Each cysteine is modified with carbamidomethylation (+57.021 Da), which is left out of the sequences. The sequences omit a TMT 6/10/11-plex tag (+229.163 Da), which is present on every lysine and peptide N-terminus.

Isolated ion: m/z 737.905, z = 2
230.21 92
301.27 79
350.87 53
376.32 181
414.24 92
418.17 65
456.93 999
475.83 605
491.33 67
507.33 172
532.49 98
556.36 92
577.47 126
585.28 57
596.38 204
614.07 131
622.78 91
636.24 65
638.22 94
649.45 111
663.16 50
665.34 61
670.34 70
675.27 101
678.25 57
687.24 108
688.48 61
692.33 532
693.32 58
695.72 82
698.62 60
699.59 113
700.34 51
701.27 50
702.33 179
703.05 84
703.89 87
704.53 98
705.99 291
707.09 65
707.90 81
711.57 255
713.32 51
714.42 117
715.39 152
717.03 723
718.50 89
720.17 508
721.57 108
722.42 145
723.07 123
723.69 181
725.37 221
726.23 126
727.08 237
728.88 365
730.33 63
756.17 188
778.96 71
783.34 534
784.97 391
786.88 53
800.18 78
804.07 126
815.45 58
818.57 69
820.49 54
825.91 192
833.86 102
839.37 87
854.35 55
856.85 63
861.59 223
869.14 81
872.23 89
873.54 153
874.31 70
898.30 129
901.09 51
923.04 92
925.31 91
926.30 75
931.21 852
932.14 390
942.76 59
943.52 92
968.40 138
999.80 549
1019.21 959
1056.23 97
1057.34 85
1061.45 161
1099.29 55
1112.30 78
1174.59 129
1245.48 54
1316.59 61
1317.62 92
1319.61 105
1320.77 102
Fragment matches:
| m/z | ion |
|---|---|
| 301.27 | b1 |
| 376.32 | y1 |
| 414.24 | b2 |
| 507.33 | y2 |
| 636.24 | y3 |
| 692.33 | b4 |
| 693.32 | b4 M+1 |
| 728.88 | prec-H2O++ |
| 783.34 | y4 |
| 839.37 | b5 |
| 898.30 | y5 |
| 968.40 | b6 |
| 1061.45 | y6 |
| 1174.59 | y7 |
Match: ALYDFEMK 90%
Mods: only the fixed ones; Molecular formula: C63[13C]8H109N11[15N]2O18S; Source protein: E3 ubiquitin-protein ligase SH3RF3 (Sh3rf3, Q8C120); Taxon: Mus musculus; Neutral mass: 1473.795 Da

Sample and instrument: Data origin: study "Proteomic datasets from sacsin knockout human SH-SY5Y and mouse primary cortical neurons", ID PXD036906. Organism: Mus musculus. Protein cleavage by trypsin. Fragmentation method: CID. Fragment m/z values are accurate only to about 0.5.